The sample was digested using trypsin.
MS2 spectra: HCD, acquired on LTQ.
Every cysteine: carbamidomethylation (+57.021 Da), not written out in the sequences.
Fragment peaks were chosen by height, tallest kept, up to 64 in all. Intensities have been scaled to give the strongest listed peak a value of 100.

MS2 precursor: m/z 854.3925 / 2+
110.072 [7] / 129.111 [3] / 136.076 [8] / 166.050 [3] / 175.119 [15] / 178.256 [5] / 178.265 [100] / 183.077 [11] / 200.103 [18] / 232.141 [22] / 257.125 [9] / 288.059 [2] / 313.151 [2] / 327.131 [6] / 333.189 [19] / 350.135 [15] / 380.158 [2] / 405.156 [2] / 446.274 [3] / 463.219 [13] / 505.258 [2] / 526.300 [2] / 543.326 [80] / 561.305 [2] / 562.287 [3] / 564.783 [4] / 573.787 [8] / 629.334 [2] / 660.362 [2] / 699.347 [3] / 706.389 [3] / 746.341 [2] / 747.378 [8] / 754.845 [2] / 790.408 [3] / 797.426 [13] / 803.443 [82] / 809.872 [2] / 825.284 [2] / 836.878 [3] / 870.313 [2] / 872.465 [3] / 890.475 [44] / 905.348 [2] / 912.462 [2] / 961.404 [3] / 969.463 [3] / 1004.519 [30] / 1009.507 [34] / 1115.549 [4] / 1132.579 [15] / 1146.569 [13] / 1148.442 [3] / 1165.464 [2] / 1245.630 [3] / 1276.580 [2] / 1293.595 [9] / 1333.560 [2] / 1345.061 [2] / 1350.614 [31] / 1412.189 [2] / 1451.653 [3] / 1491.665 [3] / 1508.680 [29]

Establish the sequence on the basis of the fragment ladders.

Charge 2+ and m/z 854.3925 put the neutral mass of the precursor at 1706.770 Da.

Take water plus a proton (19.018) as the start and read the y series from the C-terminus:
y1 175.119: +156.101 = R
y2 232.141: +57.022 = G
y3 333.189: +101.048 = T
y4 446.274: +113.085 = L/I
y5 543.326: +97.052 = P
y6 706.389: +163.063 = Y
y7 803.443: +97.054 = P
y8 890.475: +87.032 = S
y9 1004.519: +114.044 = N
y11 1293.595: +289.076 = a gap that could be C(+57.02) + E
y12 1350.614: +57.019 = G
y13 1451.653: +101.039 = T
y14 1508.680: +57.027 = G
Last y -> MH+ (whole peptide): 199.10 = a gap that could be A + Q

The b ions, taken from the N-terminus, build up from a proton (1.007):
b2 200.103: +199.096 = a gap that could be A + Q
b3 257.125: +57.022 = G
b 905.348: +648.223 = a gap (residues unknown)
b 1165.464: +260.116 = a gap that could be L/I + M(+15.99), or P + Y

So far the sequence reads <199.096>GTG<289.076>NSPYPLTGR, with masses in place of the unread parts. Mass does not tell L from I, so L stands for either.

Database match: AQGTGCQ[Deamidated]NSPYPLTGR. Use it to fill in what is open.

199.096 Da is AQ, whose residues add up to 199.096.
289.076 Da is C[Carbamidomethyl]Q[Deamidated], whose residues add up to 289.073.
Its calculated mass is 1706.768 Da, and the precursor gives 1706.770.

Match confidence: 95%
Annotated peaks: 175.12 [y1], 232.14 [y2], 333.19 [y3], 446.27 [y4], 543.33 [y5], 706.39 [y6], 803.44 [y7], 890.48 [y8], 1004.52 [y9], 1293.60 [y11], 1350.61 [y12], 1451.65 [y13], 1508.68 [y14], 754.85 [y14^2+], 200.10 [b2], 257.13 [b3], 905.35 [b9], 1165.46 [b11], 526.30 [y5-NH3], 872.47 [y8-H2O], 1115.55 [y10-H2O], 1491.67 [y14-NH3], 809.87 [y15-H2O^2+], 183.08 [b2-NH3], 1148.44 [b11-NH3], 629.33 [int PYPLTG], 136.08 [immonium Y]